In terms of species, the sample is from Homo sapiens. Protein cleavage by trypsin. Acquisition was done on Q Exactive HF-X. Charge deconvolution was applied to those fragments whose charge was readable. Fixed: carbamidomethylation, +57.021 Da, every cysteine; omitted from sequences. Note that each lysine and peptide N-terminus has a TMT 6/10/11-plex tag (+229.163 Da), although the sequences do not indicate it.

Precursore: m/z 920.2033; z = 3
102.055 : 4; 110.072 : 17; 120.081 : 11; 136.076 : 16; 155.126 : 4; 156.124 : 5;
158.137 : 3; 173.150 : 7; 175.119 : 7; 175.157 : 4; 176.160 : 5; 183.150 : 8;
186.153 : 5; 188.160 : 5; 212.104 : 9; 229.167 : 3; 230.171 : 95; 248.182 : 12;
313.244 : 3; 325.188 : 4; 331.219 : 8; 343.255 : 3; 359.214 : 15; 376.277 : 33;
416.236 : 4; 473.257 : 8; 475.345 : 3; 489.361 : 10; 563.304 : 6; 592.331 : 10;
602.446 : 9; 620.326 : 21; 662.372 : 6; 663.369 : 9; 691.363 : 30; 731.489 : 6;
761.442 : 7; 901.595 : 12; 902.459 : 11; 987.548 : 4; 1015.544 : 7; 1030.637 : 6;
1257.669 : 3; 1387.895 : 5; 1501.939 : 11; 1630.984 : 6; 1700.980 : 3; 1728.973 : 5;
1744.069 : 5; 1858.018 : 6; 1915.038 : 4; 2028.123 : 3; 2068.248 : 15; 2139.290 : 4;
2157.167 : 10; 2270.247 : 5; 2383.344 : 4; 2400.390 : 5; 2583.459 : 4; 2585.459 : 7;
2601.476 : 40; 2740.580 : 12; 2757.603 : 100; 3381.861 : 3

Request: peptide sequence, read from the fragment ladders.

The precursor's neutral mass is 2757.588 Da, given m/z 920.2033 and charge 3+.

y series (read from the C-terminus; start 19.018, water plus a proton):
y1 376.277: +357.259 = K(+229.16)
y2 489.361: +113.084 = L/I
y3 602.446: +113.085 = L/I
y4 731.489: +129.043 = E
y6 901.595: +170.106 = a mass that would fit A + V, or G + L/I
y7 1030.637: +129.042 = E
y8 1387.895: +357.258 = K(+229.16)
y9 1501.939: +114.044 = N
y10 1630.984: +129.045 = E
y11 1744.069: +113.085 = L/I
y 2068.248: +324.179 = an open gap
y 2139.290: +71.042 = A
y 2400.390: +261.100 = a mass that would fit F + N
From the last y ion to the intact peptide (MH+): 358.21 = E with the terminal +229.16

From a start of one proton (1.007), the b ions read from the N-terminal end:
b1 359.214: +358.207 = E with the terminal +229.16
b2 416.236: +57.022 = G
b3 473.257: +57.021 = G
b4 620.326: +147.069 = F
b5 691.363: +71.037 = A
b7 902.459: +211.096 = a mass that would fit N + P
b8 1015.544: +113.085 = L/I
b10 1257.669: +242.125 = a mass that would fit E + L/I
b12 1728.973: +471.304 = a mass that would fit K(+229.16) + N
b13 1858.018: +129.045 = E
b14 1915.038: +57.020 = G
b15 2028.123: +113.085 = L/I
b16 2157.167: +129.044 = E
b17 2270.247: +113.080 = L/I
b18 2383.344: +113.097 = L/I
Interval from the last b ion to the full peptide (MH+ less H2O): 357.24 = K(+229.16)

Putting the steps together: EGGFA(211.096 Da)LLENKEGLELLK. This is not a full sequence. I and L are not distinguished.

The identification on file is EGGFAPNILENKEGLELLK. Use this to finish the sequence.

211.096: PN, 211.096 by calculation
Calculated mass 2757.589 Da; observed 2757.588 Da.

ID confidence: 0.99
Peak identities:
ion	m/z
y1	376.277
y2	489.361
y3	602.446
y4	731.489
y6	901.595
y7	1030.637
y8	1387.895
y9	1501.939
y10	1630.984
y11	1744.069
y14	2068.248
y15	2139.290
y18	2400.390
b1	359.214
b2	416.236
b3	473.257
b4	620.326
b5	691.363
b7	902.459
b8	1015.544
b10	1257.669
b12	1728.973
b13	1858.018
b14	1915.038
b15	2028.123
b16	2157.167
b17	2270.247
b18	2383.344
a1	331.219
a4	592.331
a5	663.369
a8	987.548
a12	1700.980
internal PNI	325.188
imm(E)	102.055
imm(F)	120.081
intact tag	230.171